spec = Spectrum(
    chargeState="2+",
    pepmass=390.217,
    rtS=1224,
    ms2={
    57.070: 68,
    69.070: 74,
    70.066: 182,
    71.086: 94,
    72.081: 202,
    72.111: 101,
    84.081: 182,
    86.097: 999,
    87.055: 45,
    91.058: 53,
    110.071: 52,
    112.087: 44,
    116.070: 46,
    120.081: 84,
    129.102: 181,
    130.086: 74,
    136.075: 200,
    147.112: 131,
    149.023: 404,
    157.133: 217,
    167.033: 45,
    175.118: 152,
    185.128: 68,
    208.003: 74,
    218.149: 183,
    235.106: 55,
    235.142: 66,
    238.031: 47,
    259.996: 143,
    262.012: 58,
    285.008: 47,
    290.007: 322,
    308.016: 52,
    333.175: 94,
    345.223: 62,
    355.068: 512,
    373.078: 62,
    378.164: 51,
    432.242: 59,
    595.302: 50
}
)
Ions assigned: y(1) 147.112; y(2) 218.149; y(3) 333.175; y(4) 432.242; y(5) 595.302; b(2) 185.128; y(1)-H2O 129.102; y(1)-NH3 130.086; a(2) 157.133; int. AY 235.106; int. YVD 378.164; immonium V 72.081; immonium K-NH3 84.081; immonium L/I 86.097; immonium Y 136.075
Interpretation: LAYVDAK (0.99)
Molecular formula: C36H58N8O11 | Theoretical neutral mass: 778.4225 Da | Explained intensity: 49% | Bond coverage: 5 of 6 | Organism: Nitrospira moscoviensis | Neutral mass: 778.419 Da

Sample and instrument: The sample derives from Nitrospira moscoviensis. The sample: run type: fraction series; strain: M-1; genome: NZ_CP011801.1; material: cells; medium: NOB mineral salts medium with nitrite; setting: membrane bioreactor, steady state; extract: soluble protein fraction, high pH reversed-phase fractionated; fraction: high pH fraction 2. The peptides result from digestion with trypsin. Acquisition was done on Q Exactive.